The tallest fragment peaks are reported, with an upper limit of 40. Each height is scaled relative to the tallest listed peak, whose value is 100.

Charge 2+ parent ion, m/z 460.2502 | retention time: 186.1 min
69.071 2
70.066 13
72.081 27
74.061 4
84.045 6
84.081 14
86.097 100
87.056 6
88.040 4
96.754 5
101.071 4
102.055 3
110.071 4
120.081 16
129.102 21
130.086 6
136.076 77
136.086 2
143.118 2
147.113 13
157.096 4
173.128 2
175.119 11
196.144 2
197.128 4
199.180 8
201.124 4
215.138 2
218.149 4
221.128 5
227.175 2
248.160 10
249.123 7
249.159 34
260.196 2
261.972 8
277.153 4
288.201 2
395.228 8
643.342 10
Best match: YLTFFTK
Confidence: high, 95%
Modifications: none; Theoretical neutral mass: 918.4851 Da; Share of listed intensity explained: 73%; Backbone bonds with an ion: 4 of 6; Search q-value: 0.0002; Source protein: DNA sliding clamp PCNA (TRIADDRAFT_50695, B3S4Q9); Precursor neutral mass: 918.486 Da
Ions assigned: 147.11 y1; 248.16 y2; 395.23 y3; 643.34 y5; 277.15 b2; 129.10 y1-H2O; 130.09 y1-NH3; 249.16 a2; 197.13 int(LT-H2O); 215.14 int(LT); 221.13 int(TF-CO); 249.12 int(TF); 74.06 T immonium; 84.08 K-NH3 immonium; 86.10 L/I immonium; 120.08 F immonium; 136.08 Y immonium

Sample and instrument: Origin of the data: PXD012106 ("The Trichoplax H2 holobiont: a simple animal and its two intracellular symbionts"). The specimen is from Trichoplax sp. H2. Conditions of this sample: material: whole animals. The digest was prepared with trypsin. Acquisition: HCD on Q Exactive.